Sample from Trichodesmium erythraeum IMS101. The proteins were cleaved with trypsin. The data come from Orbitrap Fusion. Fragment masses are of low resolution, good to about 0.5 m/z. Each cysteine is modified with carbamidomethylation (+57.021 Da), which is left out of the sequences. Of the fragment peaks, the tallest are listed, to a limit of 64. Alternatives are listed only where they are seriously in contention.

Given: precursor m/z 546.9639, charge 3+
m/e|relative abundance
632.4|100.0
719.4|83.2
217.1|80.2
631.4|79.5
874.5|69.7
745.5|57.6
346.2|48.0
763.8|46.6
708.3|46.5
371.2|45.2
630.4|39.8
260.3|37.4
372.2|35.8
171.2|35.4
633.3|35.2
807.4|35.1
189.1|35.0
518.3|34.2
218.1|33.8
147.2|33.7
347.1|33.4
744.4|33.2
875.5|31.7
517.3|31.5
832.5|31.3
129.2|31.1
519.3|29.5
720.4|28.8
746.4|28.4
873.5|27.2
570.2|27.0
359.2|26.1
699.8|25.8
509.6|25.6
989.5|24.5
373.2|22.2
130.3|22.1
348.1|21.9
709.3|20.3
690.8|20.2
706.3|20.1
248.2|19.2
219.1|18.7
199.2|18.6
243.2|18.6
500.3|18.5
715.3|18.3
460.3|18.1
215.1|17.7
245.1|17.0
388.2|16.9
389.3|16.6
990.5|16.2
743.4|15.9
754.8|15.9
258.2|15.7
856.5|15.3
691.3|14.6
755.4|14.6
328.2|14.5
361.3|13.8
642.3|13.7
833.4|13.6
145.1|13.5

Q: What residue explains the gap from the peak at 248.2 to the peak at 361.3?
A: The spacing of 113.1 matches leucine or isoleucine (L/I), whose residue mass is 113.1.

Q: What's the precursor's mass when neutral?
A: It is 1637.870 Da, since (m/z − 1.00728) × 3 gives that value.

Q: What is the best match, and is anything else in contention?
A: MKEYGVVISGDVITK
Estimated confidence: 99%

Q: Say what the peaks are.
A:
129.2 y1-18
147.2 y1
243.2 b2-17
248.2 y2
260.3 b2
361.3 y3
460.3 y4
632.4 y6
633.3 y6 13C
691.3 b6-17
708.3 b6
709.3 b6 13C
719.4 y7
720.4 y7 13C
807.4 b7
832.5 y8
833.4 y8 13C
989.5 b9-18
990.5 b9-18 13C

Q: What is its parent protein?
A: Putative secreted protein (Tery_0706, Q118D4), residues 285 to 299.